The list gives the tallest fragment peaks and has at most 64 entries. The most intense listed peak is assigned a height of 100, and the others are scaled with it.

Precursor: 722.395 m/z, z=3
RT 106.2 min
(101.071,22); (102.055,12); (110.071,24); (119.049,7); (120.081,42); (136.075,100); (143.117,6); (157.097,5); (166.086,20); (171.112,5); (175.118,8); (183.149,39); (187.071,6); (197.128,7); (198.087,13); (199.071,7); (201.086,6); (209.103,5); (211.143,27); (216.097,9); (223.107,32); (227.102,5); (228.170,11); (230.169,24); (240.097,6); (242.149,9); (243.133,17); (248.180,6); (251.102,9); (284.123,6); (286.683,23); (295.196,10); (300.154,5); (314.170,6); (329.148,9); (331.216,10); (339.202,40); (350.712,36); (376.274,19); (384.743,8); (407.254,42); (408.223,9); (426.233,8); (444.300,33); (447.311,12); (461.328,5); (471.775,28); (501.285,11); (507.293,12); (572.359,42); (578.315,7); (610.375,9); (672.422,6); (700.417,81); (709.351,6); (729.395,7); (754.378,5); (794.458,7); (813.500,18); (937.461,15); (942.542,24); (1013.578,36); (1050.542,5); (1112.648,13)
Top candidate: [+229.1629]-TIQQLEAVLGEPLQSYF
Estimated confidence: confident
Chemical formula: C97[13C]4H158N21[15N]O30
Intensity explained: 51%
Backbone bonds with an ion: 11 of 16
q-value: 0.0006
Organism: Mus musculus
Measured neutral mass: 2164.163 Da
Order taken from the database: L9-E11, P12-S15
Peak annotations: {"166.086": "y1", "329.148": "y2", "754.378": "y6", "331.216": "b1", "444.300": "b2", "572.359": "b3", "700.417": "b4", "813.500": "b5", "942.542": "b6", "1013.578": "b7", "1112.648": "b8", "672.422": "a4", "284.123": "GEP internal", "300.154": "EAV internal", "314.170": "LEA internal", "339.202": "PLQ internal", "426.233": "PLQS internal", "101.071": "immonium Q", "102.055": "immonium E", "120.081": "immonium F", "136.075": "immonium Y", "230.169": "cleaved tag"}

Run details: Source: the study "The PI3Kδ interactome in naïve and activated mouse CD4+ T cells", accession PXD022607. Sample origin: Mus musculus. Digestion protease: trypsin. These are HCD spectra acquired on Q Exactive Plus.